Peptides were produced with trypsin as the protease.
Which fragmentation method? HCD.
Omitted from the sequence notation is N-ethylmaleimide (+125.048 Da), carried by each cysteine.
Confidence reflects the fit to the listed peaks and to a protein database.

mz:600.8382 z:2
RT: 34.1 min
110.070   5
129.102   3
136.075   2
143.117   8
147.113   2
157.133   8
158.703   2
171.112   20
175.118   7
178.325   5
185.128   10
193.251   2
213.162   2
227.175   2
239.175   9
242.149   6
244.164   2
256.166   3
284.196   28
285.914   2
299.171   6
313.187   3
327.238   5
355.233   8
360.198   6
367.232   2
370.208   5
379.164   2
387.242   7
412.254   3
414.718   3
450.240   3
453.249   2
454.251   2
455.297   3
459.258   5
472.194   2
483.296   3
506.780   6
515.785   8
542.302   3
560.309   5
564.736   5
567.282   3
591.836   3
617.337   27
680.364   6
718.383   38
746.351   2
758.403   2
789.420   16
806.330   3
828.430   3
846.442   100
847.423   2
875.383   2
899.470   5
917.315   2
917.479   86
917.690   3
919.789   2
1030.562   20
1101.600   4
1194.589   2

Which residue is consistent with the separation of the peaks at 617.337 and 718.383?
For a gap of 101.046, the match is threonine (T), with residue mass 101.048.

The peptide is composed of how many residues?
Peptide length = 13 residues.

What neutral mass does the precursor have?
1199.662 Da, the result of (m/z minus 1.00728) times 2.

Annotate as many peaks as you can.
{"143.12": "a(2)+", "157.13": "AI-CO internal", "171.11": "b(2)+", "175.12": "y(1)+", "185.13": "AI internal", "242.15": "IAG internal", "256.17": "AIA internal", "284.20": "b(3)+", "313.19": "AIAG internal", "327.24": "a(4)+", "355.23": "b(4)+", "360.20": "y(3)+", "412.25": "b(5)+", "414.72": "y(9)-H2O++", "450.24": "y(10)-H2O++", "455.30": "a(6)+", "483.30": "b(6)+", "506.78": "y(11)-H2O++", "515.79": "y(11)++", "542.30": "y(5)-H2O+", "560.31": "y(5)+", "591.84": "parent-H2O++", "617.34": "y(6)+", "718.38": "y(7)+", "789.42": "y(8)+", "828.43": "y(9)-H2O+", "846.44": "y(9)+", "899.47": "y(10)-H2O+", "917.48": "y(10)+", "1030.56": "y(11)+", "1101.60": "y(12)+"}

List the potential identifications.
VAIAGATGTVGQR
Certainty: confident